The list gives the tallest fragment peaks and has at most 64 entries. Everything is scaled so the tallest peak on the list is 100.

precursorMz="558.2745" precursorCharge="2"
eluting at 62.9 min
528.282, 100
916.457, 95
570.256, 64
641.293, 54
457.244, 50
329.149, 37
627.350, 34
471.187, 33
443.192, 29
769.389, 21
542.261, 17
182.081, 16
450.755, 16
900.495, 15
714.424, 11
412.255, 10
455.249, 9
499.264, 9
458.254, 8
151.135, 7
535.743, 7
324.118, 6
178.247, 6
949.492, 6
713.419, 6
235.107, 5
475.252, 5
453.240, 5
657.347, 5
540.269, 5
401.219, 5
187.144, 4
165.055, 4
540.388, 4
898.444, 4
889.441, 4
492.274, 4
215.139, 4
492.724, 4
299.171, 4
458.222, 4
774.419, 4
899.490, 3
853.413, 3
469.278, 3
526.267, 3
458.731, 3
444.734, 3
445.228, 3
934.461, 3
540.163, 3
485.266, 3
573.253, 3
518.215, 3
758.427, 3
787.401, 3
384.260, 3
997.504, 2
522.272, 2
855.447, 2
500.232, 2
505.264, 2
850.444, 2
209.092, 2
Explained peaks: 182.08 (y1), 209.09 (b2-18), 324.12 (b3-18), 329.15 (y2), 445.23 (y7^2), 457.24 (y3), 458.73 (b8-18^2), 471.19 (b4-18), 528.28 (y4), 570.26 (b5-18), 627.35 (y5), 641.29 (b6-18), 769.39 (b7-18), 774.42 (y6), 787.40 (b7), 889.44 (y7), 916.46 (b8-18), 934.46 (b8)
Candidate: EPDFVAKFY
Confidence: 99%
Mods: none; Elemental formula: C55H74N10O15; Theoretical neutral mass: 1114.5335 Da; Bonds covered: 7 of 8; Species: Homo sapiens

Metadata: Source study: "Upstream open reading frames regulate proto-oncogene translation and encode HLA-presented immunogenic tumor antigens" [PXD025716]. Taxon: Homo sapiens. Sample details: material: CD34-enriched hematopoietic progenitor cells from mobilized blood; clinical group: benign (no hematological malignancy); extract: HLA class I peptides (W6/32 immunoaffinity); method: nano-LC-MS/MS, Orbitrap Fusion Lumos, CID, positive. No protease digestion was performed before the peptides were measured. Fragmentation technique: CID.